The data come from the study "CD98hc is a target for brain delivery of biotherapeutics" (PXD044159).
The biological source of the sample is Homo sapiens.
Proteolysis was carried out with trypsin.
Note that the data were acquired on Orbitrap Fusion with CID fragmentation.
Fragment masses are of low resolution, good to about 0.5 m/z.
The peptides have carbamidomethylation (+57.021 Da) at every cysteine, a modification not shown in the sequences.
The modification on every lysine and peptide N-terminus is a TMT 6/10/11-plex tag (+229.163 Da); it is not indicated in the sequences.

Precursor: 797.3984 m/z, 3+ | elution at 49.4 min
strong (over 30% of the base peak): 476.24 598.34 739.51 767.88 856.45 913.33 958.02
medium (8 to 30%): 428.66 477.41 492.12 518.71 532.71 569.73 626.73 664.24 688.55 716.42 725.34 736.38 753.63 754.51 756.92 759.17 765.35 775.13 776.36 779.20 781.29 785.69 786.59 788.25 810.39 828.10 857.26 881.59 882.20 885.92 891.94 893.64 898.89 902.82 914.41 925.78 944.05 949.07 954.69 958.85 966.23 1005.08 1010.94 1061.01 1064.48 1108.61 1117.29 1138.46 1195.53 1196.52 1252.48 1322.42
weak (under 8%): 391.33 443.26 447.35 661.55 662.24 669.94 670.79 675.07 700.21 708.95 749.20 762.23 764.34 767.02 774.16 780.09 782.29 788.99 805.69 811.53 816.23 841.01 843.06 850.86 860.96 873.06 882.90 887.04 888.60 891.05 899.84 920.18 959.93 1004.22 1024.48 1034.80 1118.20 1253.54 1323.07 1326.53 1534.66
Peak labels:
- b6^2, 391.33
- y8^2, 428.66
- b2, 443.26
- y4, 476.24
- y4 iso1, 477.41
- b9^2, 532.71
- y11^2, 569.73
- y12^2 or b10^2, 598.34
- b11^2, 626.73
- y6, 662.24
- y13^2, 664.24
- b13^2, 739.51
- y15^2, 756.92
- y7, 759.17
- b6-NH3, 764.34
- b14^2, 767.88
- b6, 781.29
- b6 iso1, 782.29
- b15^2, 816.23
- y17^2, 841.01
- y8, 856.45
- y8 iso1, 857.26
- b17^2, 893.64
- y9, 913.33
- y9 iso1, 914.41
- y19^2, 925.78
- b18-H2O^2, 949.07
- b18^2, 958.02
- y10-NH3, 1024.48
- b9, 1064.48
- b21^2, 1108.61
- y11, 1138.46
- y12 or b10, 1195.53
- b11, 1252.48
- b11 iso1, 1253.54
- y13, 1326.53
- b14, 1534.66
Candidate: RGPP[Oxidation]GAPGEMGPQGPPGEPGFR
Probability: 85%
PTMs: oxidation on P4 | Intensity explained: 55% | From protein: Collagen alpha-2(IV) chain (COL4A2, P08572) | Position in protein: 1410-1431 | Neutral mass: 2389.173 Da | Order taken from the database: R1-G2, P4-G5, G8-E9, M10-G11, P12-Q13, P19-F21